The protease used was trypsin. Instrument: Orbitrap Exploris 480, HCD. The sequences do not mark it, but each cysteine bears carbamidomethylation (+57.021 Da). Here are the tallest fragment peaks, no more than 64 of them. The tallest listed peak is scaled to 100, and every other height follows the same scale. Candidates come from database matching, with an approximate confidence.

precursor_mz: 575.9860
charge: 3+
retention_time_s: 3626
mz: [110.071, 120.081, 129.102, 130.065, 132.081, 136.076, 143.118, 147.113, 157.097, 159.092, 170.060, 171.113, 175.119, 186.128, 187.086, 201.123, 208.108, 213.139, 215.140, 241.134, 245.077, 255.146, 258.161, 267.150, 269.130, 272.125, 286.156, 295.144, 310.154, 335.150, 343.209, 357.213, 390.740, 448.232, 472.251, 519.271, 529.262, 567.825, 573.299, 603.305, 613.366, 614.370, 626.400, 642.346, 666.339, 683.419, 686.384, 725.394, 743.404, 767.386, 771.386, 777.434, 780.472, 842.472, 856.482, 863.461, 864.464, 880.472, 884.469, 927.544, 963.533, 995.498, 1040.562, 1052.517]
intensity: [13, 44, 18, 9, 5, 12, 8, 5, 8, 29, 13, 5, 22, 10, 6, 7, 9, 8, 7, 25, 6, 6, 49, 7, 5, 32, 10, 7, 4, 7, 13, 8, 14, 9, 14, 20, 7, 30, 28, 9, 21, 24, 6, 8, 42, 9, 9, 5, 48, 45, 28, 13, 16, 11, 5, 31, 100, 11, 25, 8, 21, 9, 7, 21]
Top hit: KVGDEIEIVGLTEAPR
Match confidence: 99%
Alternatives: none found
Precursor error: +3.1 ppm | Matched intensity: 25% | Bonds covered: 10 of 15 | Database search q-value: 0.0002 | Stretches of unproven order: K1-E5, A14-P15
Assigned peaks:
  175.12 y1
  255.15 y2-17
  272.13 VGD internal
  343.21 y3
  472.25 y4
  529.26 b5
  573.30 y5
  642.35 b6
  686.38 y6
  725.39 y7-18
  743.40 y7
  771.39 b7
  842.47 y8
  856.48 a8
  884.47 b8
  1040.56 b10